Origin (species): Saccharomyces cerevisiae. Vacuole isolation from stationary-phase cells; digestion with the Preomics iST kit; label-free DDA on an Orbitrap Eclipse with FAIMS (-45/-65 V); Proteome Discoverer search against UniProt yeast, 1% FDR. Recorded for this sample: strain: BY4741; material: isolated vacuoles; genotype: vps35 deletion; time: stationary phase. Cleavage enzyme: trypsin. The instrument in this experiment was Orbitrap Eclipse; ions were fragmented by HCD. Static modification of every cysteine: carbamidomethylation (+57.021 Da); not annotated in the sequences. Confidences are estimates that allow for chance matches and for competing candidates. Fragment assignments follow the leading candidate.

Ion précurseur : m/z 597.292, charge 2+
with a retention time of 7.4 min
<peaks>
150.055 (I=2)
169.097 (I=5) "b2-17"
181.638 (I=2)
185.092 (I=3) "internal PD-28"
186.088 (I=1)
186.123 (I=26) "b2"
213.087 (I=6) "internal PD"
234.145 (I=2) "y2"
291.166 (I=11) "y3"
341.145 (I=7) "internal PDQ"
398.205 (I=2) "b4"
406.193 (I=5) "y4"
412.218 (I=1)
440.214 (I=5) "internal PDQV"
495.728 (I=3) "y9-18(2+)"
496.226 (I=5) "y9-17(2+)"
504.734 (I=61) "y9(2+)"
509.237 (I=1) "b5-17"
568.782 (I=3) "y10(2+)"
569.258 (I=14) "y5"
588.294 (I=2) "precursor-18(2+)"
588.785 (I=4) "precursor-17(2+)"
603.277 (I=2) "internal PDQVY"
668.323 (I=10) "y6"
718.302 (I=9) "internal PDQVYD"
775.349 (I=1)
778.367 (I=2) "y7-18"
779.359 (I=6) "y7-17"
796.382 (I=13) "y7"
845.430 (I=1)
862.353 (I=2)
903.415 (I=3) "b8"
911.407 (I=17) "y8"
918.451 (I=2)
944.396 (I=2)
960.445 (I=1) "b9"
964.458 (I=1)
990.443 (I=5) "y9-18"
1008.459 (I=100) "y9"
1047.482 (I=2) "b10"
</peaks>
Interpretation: GKPDQVYDGSK
Est. probability: 99%
Elemental formula: C51H80N14O19
Calculated monoisotopic mass: 1192.5724 Da
Bonds covered: 10 of 10
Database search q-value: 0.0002
From protein: 6,7-dimethyl-8-ribityllumazine synthase (RIB4, P50861)
Residues: 7-17
Taxon: Saccharomyces cerevisiae
Measured neutral mass: 1192.569 Da
Termini: one end was not made by the enzyme
Order not fixed by the main ion series: none